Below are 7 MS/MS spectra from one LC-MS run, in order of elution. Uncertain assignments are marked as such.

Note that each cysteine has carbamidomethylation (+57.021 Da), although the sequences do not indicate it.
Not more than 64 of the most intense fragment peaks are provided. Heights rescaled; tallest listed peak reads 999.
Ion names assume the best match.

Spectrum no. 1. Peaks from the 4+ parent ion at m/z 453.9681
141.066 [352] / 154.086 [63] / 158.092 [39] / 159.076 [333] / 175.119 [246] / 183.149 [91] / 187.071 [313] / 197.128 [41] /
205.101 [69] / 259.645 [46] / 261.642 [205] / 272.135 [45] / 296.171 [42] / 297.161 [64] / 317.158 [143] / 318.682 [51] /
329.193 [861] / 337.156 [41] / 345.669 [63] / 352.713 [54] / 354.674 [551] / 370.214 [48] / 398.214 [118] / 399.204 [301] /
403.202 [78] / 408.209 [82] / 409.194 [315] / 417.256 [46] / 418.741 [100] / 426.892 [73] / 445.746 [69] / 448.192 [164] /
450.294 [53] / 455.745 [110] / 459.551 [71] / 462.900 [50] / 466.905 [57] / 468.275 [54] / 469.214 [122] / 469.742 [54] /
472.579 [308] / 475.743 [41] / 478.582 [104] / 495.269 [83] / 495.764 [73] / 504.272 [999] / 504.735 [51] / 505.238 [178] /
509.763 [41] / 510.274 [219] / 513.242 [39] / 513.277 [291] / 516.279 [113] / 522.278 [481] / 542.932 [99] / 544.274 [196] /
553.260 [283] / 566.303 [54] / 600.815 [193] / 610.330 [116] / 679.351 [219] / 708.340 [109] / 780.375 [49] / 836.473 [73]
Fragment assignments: {"y1-NH3": 158.092, "a2": 159.076, "y1": 175.119, "b2": 187.071, "internal RD": 272.135, "b5^2": 297.161, "y3": 329.193, "b6-H2O^2": 345.669, "b6^2": 354.674, "y4-H3PO4": 398.214, "y8-H3PO4^2": 399.204, "b7^2": 403.202, "internal HRD": 409.194, "y8^2": 448.192, "y9-H3PO4^2": 455.745, "y12^3": 459.551, "y10-H3PO4^2": 504.272, "y9^2": 504.735, "y13^3": 505.238, "y5-H3PO4": 513.242, "internal LHRD": 522.278, "y14^3": 542.932, "y10^2": 553.260, "internal PLGARD": 610.330, "b6": 708.340}
Interpretation: GELHRDPLGARDS[+79.9663]PGR
Assignment confidence: strong, 95%
Other candidates: nothing close

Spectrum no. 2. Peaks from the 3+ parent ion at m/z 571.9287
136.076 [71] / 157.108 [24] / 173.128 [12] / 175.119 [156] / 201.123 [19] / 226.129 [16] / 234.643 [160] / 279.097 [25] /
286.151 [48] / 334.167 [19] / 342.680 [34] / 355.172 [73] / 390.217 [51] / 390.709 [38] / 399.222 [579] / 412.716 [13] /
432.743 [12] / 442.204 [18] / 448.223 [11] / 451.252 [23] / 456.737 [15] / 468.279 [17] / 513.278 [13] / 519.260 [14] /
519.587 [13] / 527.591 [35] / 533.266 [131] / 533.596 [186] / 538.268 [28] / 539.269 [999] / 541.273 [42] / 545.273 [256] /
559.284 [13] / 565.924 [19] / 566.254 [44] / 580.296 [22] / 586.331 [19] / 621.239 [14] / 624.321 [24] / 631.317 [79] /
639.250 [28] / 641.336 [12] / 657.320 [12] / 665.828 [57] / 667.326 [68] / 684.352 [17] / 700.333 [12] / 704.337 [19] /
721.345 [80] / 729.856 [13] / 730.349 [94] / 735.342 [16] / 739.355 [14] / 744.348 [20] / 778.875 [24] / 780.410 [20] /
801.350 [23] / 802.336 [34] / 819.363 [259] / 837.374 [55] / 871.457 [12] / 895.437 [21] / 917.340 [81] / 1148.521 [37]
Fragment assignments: {"imm Y": 136.076, "y1-H2O": 157.108, "internal IS-CO": 173.128, "y1": 175.119, "internal IS": 201.123, "y3-NH3^2": 226.129, "y3^2": 234.643, "internal YD": 279.097, "b2": 286.151, "y5-NH3^2": 334.167, "y5^2": 342.680, "b3-H3PO4": 355.172, "y6-H2O^2": 390.217, "y6-NH3^2": 390.709, "y6^2": 399.222, "b4-H3PO4": 442.204, "y7-NH3^2": 448.223, "y3-NH3": 451.252, "y7^2": 456.737, "y3": 468.279, "y8^2": 538.268, "precursor-H3PO4^3": 539.269, "b5-H3PO4": 541.273, "precursor-H2O^3": 565.924, "precursor-NH3^3": 566.254, "y4-NH3": 580.296, "b5-H2O": 621.239, "y10^2": 631.317, "b5": 639.250, "y11-H3PO4^2": 665.828, "y5-NH3": 667.326, "y5": 684.352, "b6-H3PO4": 704.337, "b12-H3PO4^2": 721.345, "y12-H3PO4^2": 730.349, "y6-NH3": 780.410, "b7-H3PO4": 819.363, "y7-NH3": 895.437, "b7": 917.340, "b10-H3PO4": 1148.521}
Interpretation: RES[+79.9663]SVYDISEHRR
Assignment confidence: very strong, 99%
Other candidates: nothing close

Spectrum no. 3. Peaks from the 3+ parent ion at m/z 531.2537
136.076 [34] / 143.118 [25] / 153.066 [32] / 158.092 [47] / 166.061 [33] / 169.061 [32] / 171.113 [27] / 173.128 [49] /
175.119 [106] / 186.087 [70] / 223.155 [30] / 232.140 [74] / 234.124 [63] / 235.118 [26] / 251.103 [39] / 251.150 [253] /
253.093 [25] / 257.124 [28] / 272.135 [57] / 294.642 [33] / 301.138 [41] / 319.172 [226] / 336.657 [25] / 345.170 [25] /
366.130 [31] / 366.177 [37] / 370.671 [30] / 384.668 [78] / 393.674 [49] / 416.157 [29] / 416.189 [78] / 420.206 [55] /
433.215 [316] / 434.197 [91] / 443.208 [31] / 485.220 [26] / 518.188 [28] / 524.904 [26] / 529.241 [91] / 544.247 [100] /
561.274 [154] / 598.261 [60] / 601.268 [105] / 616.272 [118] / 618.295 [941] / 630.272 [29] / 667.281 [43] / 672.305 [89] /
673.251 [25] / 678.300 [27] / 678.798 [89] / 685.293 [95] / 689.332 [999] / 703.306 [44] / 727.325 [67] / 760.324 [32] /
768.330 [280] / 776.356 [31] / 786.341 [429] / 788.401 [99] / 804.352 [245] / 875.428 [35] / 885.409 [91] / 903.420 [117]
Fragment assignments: {"imm Y": 136.076, "internal VA-CO": 143.118, "y1-NH3": 158.092, "internal VA": 171.113, "y1": 175.119, "internal GQ": 186.087, "a2": 223.155, "y2": 232.140, "internal YS": 251.103, "b2": 251.150, "internal HN[+0.9840]": 253.093, "internal AGQ": 257.124, "y5-H2O^2": 272.135, "y6-NH3^2": 301.138, "y3": 319.172, "y7-NH3^2": 336.657, "y7^2": 345.170, "internal N[+0.9840]YS": 366.130, "b3": 366.177, "b7-H2O^2": 393.674, "internal HN[+0.9840]Y": 416.157, "y4-NH3": 416.189, "y4": 433.215, "b8-H2O^2": 443.208, "b4": 529.241, "y5-NH3": 544.247, "y5": 561.274, "b5-H2O": 598.261, "y6-NH3": 601.268, "b5": 616.272, "y6": 618.295, "y7-NH3": 672.305, "b6-H2O": 685.293, "y7": 689.332, "b6": 703.306, "a7": 776.356, "b7-H2O": 786.341, "y8": 788.401, "b7": 804.352, "a8": 875.428, "b8-H2O": 885.409, "b8": 903.420}
Interpretation: LHN[+0.9840]YSSTVAGQNSGR
Assignment confidence: very strong, 99%
Other candidates: nothing close

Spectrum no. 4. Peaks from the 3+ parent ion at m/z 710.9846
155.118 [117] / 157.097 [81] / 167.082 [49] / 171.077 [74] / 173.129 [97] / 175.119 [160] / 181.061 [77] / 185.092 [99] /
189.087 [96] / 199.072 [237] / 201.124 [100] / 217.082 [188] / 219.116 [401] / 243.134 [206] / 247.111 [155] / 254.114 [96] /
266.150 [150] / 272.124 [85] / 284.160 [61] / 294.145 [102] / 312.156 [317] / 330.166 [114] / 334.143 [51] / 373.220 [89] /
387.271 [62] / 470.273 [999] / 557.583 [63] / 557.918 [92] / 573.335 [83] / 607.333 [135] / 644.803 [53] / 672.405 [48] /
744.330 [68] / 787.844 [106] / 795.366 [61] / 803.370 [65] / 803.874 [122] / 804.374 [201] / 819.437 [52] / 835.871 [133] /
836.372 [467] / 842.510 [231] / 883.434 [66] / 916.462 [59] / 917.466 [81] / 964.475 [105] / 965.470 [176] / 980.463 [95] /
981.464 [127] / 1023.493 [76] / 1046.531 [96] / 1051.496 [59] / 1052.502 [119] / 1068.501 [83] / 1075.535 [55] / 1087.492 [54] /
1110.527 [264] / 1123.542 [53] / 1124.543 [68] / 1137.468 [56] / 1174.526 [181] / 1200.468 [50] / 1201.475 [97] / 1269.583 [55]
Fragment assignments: {"y1": 175.119, "a2": 189.087, "b2-H2O": 199.072, "b2": 217.082, "internal PSS-H2O": 254.114, "internal PSS": 272.124, "b3-H2O": 312.156, "b3": 330.166, "y3": 373.220, "y4": 470.273, "y5": 607.333, "y8": 964.475, "y8+i": 965.470, "y9": 1051.496, "y9+i": 1052.502}
Interpretation: ESLEPSSM[+15.9949]EASPEMHPPTR picked at isotope +3
Assignment confidence: moderate, 75%
Other candidates: ESLEPSSMEASPEM[+15.9949]HPPTR picked at isotope +3 (very weak, 10%); anything else (very weak, 15%)
Localization is not certain.

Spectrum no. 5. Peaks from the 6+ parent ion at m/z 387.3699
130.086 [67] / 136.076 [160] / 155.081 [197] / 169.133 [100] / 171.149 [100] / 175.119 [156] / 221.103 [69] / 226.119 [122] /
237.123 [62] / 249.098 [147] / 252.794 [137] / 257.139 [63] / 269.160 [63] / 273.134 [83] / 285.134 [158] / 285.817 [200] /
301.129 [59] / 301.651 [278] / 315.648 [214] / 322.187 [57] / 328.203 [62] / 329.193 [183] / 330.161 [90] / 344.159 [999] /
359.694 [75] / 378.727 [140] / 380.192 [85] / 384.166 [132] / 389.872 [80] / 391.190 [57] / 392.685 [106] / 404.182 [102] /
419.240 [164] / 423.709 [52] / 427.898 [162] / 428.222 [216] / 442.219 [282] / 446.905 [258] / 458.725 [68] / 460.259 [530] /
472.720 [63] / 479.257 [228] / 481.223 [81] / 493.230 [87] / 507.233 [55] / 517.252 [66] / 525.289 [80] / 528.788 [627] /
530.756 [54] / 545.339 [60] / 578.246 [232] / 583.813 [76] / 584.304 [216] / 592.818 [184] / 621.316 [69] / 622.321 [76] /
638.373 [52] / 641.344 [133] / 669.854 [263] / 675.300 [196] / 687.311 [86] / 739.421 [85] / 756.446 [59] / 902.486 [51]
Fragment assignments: {"imm Y": 136.076, "internal GP": 155.081, "y1": 175.119, "internal PQ": 226.119, "a2": 257.139, "internal HY-CO": 273.134, "b2": 285.134, "internal HY": 301.129, "b5^2": 315.648, "y6^2": 328.203, "y3": 329.193, "b6^2": 344.159, "y7^2": 378.727, "internal PGPQ": 380.192, "b7^2": 392.685, "b3-H2O": 404.182, "y11^3": 427.898, "b8^2": 442.219, "y12^3": 446.905, "y8^2": 460.259, "y13^3": 479.257, "b4": 493.230, "internal PGPQH": 517.252, "y5-NH3": 525.289, "y9^2": 528.788, "y10-H2O^2": 583.813, "y10-NH3^2": 584.304, "y10^2": 592.818, "y6-NH3": 638.373, "y11^2": 641.344, "y12^2": 669.854, "b6": 687.311, "y7-NH3": 739.421, "y7": 756.446, "y8-NH3": 902.486}
Interpretation: HFHAHGPVPGPQHYTLGRPGR picked at isotope +1
Assignment confidence: very strong, 99%
Other candidates: nothing close

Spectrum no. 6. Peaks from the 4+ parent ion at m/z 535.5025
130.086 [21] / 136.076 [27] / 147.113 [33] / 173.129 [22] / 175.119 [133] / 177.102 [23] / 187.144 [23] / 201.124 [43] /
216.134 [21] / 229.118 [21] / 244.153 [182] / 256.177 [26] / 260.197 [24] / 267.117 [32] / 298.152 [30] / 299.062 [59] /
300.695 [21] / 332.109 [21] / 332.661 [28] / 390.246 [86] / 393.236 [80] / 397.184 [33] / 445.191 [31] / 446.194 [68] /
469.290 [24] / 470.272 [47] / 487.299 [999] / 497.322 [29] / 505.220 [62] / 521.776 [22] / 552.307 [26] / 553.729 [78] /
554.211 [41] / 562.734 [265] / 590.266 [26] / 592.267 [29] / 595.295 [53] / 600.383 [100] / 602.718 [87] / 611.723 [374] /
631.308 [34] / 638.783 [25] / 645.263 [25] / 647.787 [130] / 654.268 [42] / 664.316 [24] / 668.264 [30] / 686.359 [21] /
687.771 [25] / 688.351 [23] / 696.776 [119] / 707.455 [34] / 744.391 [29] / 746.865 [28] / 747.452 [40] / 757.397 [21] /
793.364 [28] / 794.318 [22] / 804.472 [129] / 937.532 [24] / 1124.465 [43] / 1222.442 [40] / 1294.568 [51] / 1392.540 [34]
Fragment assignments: {"y1": 175.119, "internal DI-CO": 201.124, "internal SK": 216.134, "internal DI": 229.118, "y4^2": 244.153, "b2": 256.177, "b5^2": 298.152, "y5^2": 300.695, "internal TDD": 332.109, "b6-H3PO4^2": 332.661, "y3": 390.246, "b3": 393.236, "b7-H3PO4^2": 397.184, "internal TDDI": 445.191, "y4-H2O": 469.290, "y4-NH3": 470.272, "y4": 487.299, "b9-H3PO4^2": 505.220, "b9^2": 554.211, "b10-H3PO4^2": 562.734, "b5": 595.295, "y5": 600.383, "b10-H2O^2": 602.718, "b10^2": 611.723, "b12-H3PO4^2": 647.787, "b6-H3PO4": 664.316, "b11^2": 668.264, "b12-H2O^2": 687.771, "b12^2": 696.776, "y6": 747.452, "b7-H3PO4": 793.364, "y7": 804.472, "b10-H3PO4": 1124.465, "b10": 1222.442, "b12-H3PO4": 1294.568, "b12": 1392.540}
Interpretation: RVHSDS[+79.9663]ETDDIGFIPSKR
Assignment confidence: very strong, 98%
Other candidates: nothing close

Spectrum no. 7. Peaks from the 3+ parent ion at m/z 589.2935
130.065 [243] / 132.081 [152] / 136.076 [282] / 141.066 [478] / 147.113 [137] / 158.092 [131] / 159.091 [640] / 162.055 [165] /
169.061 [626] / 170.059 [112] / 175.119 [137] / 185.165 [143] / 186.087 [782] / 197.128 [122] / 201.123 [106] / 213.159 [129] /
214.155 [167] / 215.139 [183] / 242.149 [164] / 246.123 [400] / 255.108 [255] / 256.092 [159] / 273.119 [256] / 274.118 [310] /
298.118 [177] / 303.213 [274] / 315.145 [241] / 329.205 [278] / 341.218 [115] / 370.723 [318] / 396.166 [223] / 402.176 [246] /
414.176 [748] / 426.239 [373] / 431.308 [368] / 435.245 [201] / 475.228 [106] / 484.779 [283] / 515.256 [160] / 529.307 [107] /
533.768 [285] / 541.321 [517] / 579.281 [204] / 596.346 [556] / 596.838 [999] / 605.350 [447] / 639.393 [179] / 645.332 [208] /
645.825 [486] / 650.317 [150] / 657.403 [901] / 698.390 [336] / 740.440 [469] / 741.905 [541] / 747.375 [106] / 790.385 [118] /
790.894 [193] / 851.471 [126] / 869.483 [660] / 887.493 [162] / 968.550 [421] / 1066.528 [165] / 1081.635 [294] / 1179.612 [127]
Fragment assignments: {"y1": 147.113, "a2": 158.092, "imm W": 159.091, "b2-NH3": 169.061, "internal LV-CO": 185.165, "b2": 186.087, "internal LV": 213.159, "internal QL-CO": 214.155, "internal QL": 242.149, "internal SW-CO": 246.123, "b3-H2O": 255.108, "b3-NH3": 256.092, "b3": 273.119, "internal SW": 274.118, "y2": 303.213, "internal WQ": 315.145, "y5^2": 329.205, "internal QLV": 341.218, "y6-H3PO4^2": 370.723, "internal SWQ": 402.176, "y3": 431.308, "y7-H3PO4^2": 435.245, "y7-H2O^2": 475.228, "y8-H3PO4^2": 484.779, "y8^2": 533.768, "y9-H3PO4^2": 541.321, "y10-H3PO4^2": 605.350, "y5-H2O": 639.393, "y10-H2O^2": 645.332, "y10-NH3^2": 645.825, "y5": 657.403, "y11-H3PO4^2": 698.390, "y6-H3PO4": 740.440, "y12-H3PO4^2": 741.905, "y11^2": 747.375, "y12^2": 790.894, "y7-H3PO4": 869.483, "y8-H3PO4": 968.550, "y8": 1066.528, "y9-H3PO4": 1081.635, "y9": 1179.612}
Interpretation: ANSWQLVET[+79.9663]PEKRK
Assignment confidence: very strong, 99%
Other candidates: nothing close

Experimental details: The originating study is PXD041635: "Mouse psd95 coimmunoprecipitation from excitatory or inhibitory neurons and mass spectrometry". The sample was sourced from Mus musculus. The study identifies PSD95-associated proteins in excitatory versus inhibitory neurons of mouse brain. A Cre-dependent PSD95-GFP knock-in was expressed in CaMKII-positive excitatory or vGAT-positive inhibitory neurons, and PSD95 complexes were pulled down with a GFP nanobody for proteomic analysis. Conditions of this sample: genotype: PSD95-GFP knock-in, Cre in CaMKII excitatory neurons; neuron type: excitatory; extract: GFP nanobody pull-down of PSD95 complexes. The proteins had been digested by trypsin. Tandem mass spectra were obtained on LTQ by means of HCD fragmentation.